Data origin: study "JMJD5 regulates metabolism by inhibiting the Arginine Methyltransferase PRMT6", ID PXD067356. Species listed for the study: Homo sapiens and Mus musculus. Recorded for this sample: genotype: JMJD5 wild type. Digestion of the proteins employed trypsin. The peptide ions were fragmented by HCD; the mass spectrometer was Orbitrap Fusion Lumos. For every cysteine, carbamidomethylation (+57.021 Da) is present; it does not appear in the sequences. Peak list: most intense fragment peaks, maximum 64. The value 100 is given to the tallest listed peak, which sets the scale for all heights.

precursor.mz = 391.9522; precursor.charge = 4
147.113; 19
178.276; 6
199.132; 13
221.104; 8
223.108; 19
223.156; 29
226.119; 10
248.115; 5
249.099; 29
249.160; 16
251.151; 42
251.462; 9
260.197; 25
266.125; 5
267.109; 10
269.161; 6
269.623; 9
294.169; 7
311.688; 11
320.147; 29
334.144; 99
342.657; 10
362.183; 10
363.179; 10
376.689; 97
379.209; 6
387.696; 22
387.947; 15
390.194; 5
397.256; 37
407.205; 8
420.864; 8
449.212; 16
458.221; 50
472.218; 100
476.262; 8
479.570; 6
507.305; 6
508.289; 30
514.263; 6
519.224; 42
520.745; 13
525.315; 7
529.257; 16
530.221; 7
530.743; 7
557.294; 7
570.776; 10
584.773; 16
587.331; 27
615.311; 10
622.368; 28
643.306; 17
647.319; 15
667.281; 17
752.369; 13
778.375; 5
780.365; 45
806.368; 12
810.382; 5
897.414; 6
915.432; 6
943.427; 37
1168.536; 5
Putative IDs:
#1 HEDREIYPQHLK (99%)
Calculated mass: 1563.7794 Da; Error: +0.2 ppm; Intensity explained: 60%; From protein: Mediator of RNA polymerase II transcription subunit 13 (MED13, Q9UHV7); Taxon: Homo sapiens; Neutral mass: 1563.780 Da; Residues the ladder does not order: H1-E2, D3-R4
Assigned peaks: 472.218 (b(7)++), 334.144 (b(5)++), 780.365 (b(6)+), 251.151 (int. HL), 943.427 (b(7)+), 397.256 (y(3)+), 508.289 (y(4)-NH3+), 223.156 (int. HL-CO), 249.099 (b(2)-H2O+), 622.368 (y(5)+), 260.197 (y(2)+), 387.696 (precursor-NH3++++), 147.113 (y(1)+), 667.281 (b(5)+), 584.773 (b(9)++), 387.947 (precursor-NH3++++ M+1), 199.132 (y(3)++), 520.745 (b(8)++), 752.369 (a(6)+), 311.688 (y(5)++), 363.179 (int. PQH), 267.109 (b(2)+), 226.119 (int. PQ), 269.623 (b(4)++), 476.262 (int. PQHL), 525.315 (y(4)+), 530.221 (int. EDRE), 507.305 (y(4)-H2O+), 379.209 (int. QHL), 514.263 (int. DREI), 915.432 (a(7)+), 1168.536 (b(9)+), 266.125 (int. QH)
Another precursor seems to contribute: LYSYKPCDK (3+), giving 519.224 (y(4)+), 647.319 (y(5)+), 810.382 (y(6)+), 897.414 (y(7)+)